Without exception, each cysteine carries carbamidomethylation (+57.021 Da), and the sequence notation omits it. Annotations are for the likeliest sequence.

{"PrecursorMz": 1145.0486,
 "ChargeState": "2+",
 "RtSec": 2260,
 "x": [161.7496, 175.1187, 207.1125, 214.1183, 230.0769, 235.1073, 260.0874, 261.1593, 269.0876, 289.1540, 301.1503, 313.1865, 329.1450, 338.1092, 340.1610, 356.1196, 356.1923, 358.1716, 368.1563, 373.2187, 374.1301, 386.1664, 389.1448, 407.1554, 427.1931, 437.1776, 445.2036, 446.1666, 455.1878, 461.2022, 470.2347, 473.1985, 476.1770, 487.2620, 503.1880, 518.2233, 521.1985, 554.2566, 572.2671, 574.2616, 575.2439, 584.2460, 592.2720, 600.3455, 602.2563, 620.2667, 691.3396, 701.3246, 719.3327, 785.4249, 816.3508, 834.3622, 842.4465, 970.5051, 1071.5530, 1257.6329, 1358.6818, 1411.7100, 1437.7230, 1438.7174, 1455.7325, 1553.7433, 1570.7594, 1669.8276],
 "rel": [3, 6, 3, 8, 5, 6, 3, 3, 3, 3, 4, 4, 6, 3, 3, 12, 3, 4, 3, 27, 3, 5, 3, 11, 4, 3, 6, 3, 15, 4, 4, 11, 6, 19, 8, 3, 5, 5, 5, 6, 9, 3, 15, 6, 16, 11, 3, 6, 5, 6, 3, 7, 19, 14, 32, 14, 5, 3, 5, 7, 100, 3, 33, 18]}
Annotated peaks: 1455.7325 y13 | 1570.7594 y14 | 1071.5530 y10 | 373.2187 y3 | 487.2620 y4 | 842.4465 y8 | 1669.8276 y15 | 602.2563 b7-H2O | 592.2720 a7 | 1257.6329 y11 | 970.5051 y9 | 620.2667 b7 | 407.1554 b4 | 214.1183 internal GGV | 503.1880 b6-H2O | 834.3622 b9 | 1438.7174 y13-NH3 | 175.1187 y1 | 785.4249 y7 | 329.1450 internal DGGV | 600.3455 y5 | 701.3246 b8-H2O | 235.1073 b2 | 1358.6818 y12 | 230.0769 internal GDG | 521.1985 b6 | 1437.7230 y13-H2O | 719.3327 b8 | 313.1865 internal GGVV | 470.2347 y4-NH3 | 816.3508 b9-H2O | 356.1923 y3-NH3 | 1553.7433 y14-NH3 | 260.0874 internal SGD | 446.1666 b5-H2O | 691.3396 a8 | 207.1125 a2 | 389.1448 b4-H2O
Call: FSGDGGVVDPTWTQGGQINPTR [0.99]
Calculated mass: 2288.0822 Da
Precursor mass error: +0.2 ppm
Explained intensity: 77%
Backbone bonds with an ion: 16 of 21
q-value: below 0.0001
Protein: GlcNAc-binding protein A (gbpA, B6EQB6)
Residues: 205-226
Species: Aliivibrio salmonicida
Observed mass: 2288.083 Da
Order not shown by the fragments: F1-S2, G3-D4, G16-Q17, P20-T21

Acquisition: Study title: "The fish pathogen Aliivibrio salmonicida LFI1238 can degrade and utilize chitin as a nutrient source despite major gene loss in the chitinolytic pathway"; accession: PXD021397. Organism(s): Aliivibrio salmonicida LFI1238. Recorded for this sample: strain: LFI1238; medium: minimal medium with 1% beta-chitin as sole carbon source; time: mid-exponential phase. Cleavage enzyme: trypsin. Instrument = Q Exactive; fragmentation = HCD.